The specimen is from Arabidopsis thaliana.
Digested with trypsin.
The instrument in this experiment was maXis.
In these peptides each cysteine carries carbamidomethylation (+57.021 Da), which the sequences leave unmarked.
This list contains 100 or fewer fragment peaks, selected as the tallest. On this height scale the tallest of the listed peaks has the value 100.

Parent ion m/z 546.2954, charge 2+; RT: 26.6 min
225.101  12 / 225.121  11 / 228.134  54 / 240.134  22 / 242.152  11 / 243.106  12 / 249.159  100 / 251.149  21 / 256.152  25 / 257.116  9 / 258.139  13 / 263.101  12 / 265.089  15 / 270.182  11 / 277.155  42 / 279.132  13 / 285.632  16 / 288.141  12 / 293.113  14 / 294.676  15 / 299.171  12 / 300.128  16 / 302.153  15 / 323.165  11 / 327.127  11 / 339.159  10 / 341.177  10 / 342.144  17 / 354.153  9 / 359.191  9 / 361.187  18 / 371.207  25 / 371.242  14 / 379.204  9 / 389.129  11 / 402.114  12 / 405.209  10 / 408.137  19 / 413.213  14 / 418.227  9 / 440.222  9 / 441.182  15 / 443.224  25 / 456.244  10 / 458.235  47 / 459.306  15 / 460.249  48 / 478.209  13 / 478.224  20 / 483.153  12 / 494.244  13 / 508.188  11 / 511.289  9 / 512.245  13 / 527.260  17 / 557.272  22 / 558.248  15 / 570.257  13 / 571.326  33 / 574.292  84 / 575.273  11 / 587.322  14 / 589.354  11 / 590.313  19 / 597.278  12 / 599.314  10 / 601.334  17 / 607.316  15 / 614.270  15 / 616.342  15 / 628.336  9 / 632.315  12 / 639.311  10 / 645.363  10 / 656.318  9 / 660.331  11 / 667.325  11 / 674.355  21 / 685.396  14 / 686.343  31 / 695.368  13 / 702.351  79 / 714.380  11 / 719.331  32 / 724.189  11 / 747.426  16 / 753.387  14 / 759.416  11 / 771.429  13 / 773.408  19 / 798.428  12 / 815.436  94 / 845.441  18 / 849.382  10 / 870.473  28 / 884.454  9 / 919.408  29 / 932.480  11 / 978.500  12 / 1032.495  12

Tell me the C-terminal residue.
Residue: arginine (R).

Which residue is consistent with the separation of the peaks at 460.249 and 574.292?
Gap of 114.043 observed, consistent with residue mass 114.043 for asparagine (N).

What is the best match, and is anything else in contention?
LYLQNPSTR
Chance of being right: 99%

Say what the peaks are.
460.249 -> y4 | 574.292 -> y5 | 702.351 -> y6 | 815.436 -> y7 | 978.500 -> y8 | 277.155 -> b2 | 443.224 -> y4-NH3 | 557.272 -> y5-NH3 | 249.159 -> a2